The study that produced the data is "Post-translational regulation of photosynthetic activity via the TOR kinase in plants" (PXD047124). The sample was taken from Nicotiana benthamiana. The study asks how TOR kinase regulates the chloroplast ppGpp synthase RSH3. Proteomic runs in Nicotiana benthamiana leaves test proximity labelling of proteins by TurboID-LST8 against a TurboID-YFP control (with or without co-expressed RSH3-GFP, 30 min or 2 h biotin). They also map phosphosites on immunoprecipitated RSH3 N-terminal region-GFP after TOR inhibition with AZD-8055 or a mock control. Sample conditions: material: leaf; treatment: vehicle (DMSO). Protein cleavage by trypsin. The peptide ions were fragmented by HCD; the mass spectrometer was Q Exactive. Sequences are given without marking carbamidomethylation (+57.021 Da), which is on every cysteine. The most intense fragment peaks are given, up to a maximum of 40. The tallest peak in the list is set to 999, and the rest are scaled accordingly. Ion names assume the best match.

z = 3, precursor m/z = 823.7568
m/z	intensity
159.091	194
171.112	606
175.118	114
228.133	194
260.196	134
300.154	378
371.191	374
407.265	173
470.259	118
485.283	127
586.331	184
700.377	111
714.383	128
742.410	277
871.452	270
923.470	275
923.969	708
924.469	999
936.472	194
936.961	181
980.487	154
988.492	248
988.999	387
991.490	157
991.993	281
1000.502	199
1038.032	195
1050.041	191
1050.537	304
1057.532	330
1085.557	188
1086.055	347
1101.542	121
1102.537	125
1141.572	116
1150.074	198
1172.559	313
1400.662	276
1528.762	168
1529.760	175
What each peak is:
260.20  y2
407.27  y3
742.41  y6
871.45  y7
1057.53  y8
1172.56  y9
1400.66  y11
1528.76  y12
936.47  y15++
1000.50  y16++
1050.04  y17++
1085.56  y18++
1150.07  y19++
171.11  b2
300.15  b3
371.19  b4
470.26  b5
991.49  y16-H2O++
991.99  y16-NH3++
924.47  b9-NH3
228.13  internal-VQ
159.09  W immonium
1050.54  y17++ 13C
1086.06  y18++ 13C
1529.76  y12 13C
Possible identities: {"GLEAVQTEIKDLDWESTFFLK": "99%"}
Modified residues: none; Formula: C114H173N25O36; Matched intensity: 69%